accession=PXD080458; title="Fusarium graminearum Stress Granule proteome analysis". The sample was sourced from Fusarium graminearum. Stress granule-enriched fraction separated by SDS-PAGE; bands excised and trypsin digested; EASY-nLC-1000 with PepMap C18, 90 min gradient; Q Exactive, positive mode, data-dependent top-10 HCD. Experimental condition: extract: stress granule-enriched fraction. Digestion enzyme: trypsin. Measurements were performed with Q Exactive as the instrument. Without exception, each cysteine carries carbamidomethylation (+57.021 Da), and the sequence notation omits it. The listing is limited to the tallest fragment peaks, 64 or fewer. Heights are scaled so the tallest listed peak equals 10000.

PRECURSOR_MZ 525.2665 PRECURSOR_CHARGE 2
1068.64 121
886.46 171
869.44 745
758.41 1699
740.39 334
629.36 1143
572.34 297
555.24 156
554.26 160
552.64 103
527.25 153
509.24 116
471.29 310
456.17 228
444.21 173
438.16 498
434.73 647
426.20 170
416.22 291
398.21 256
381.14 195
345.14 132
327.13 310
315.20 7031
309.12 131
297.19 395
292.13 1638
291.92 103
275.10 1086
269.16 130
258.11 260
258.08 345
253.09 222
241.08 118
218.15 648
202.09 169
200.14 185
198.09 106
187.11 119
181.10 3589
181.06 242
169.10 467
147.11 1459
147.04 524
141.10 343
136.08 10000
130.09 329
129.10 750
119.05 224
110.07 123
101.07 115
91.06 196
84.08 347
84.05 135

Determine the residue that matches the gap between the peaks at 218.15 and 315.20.
The difference is 97.05, which corresponds to proline (P), residue mass 97.05.

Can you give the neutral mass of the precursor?
Taking the proton mass 1.00728 off the m/z and then multiplying by 2 gives 1048.518 Da.

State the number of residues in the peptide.
The peptide has 10 residues.

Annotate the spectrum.
84.05 = imm E-H2O, 84.08 = imm K-NH3, 101.07 = imm Q, 129.10 = y1-H2O, 130.09 = y1-NH3, 136.08 = imm Y, 141.10 = PA-CO internal, 147.11 = y1, 169.10 = PA internal, 200.14 = y2-H2O, 218.15 = y2, 258.11 = QE internal, 275.10 = b2-NH3, 292.13 = b2, 297.19 = y3-H2O, 315.20 = y3, 345.14 = EGTG internal, 434.73 = y9-H2O 2+, 471.29 = y5, 572.34 = y6, 629.36 = y7, 740.39 = y8-H2O, 758.41 = y8, 869.44 = y9-NH3, 886.46 = y9

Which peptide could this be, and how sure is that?
1) YQEGTGVPAK (prob. 0.99)

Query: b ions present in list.
b2.

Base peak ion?
m/z: 136.08 | Ion: imm Y | Description: the immonium ion of tyrosine

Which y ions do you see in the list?
y1, y2, y3, y5, y6, y7, y8 and y9.

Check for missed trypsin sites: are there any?
There are none.